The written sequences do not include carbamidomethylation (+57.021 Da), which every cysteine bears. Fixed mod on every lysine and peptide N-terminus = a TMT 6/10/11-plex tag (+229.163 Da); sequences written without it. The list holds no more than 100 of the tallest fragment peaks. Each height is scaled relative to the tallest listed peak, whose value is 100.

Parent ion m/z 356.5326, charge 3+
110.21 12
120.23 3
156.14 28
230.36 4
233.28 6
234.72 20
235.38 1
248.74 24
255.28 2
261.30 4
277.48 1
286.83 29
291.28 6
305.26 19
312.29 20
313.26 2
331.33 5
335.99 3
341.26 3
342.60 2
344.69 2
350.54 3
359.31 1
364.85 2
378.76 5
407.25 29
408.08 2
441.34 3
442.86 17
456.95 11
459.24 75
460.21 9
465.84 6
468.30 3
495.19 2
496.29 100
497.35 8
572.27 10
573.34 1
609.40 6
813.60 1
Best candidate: EHIFGVH [secure]
Mods: only the fixed ones
Intensity explained: 83%
Bonds covered: 6 of 6
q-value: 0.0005
Taxon: Paratrimastix pyriformis
Neutral mass: 1066.576 Da
Fragment assignments: 110.21 immonium H; 120.23 immonium F; 156.14 y1; 230.36 y4(2+); 248.74 b2(2+); 255.28 y2; 286.83 y5(2+); 305.26 b3(2+); 312.29 y3; 331.33 a1; 350.54 parent-H2O(3+); 359.31 b1; 378.76 b4(2+); 407.25 b5(2+); 456.95 b6(2+); 459.24 y4; 460.21 y4+i; 468.30 a2; 496.29 b2; 497.35 b2+i; 572.27 y5; 573.34 y5+i; 609.40 b3

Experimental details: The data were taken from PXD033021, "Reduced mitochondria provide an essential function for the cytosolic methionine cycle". Species: Paratrimastix pyriformis. Sample details: material: cells; tmt channels: differential centrifugation subcellular fractions (LOPIT). Digestion enzyme: trypsin. Fragmentation: CID; instrument: Orbitrap Fusion. Fragments were measured at unit resolution, so match them within 0.5 m/z.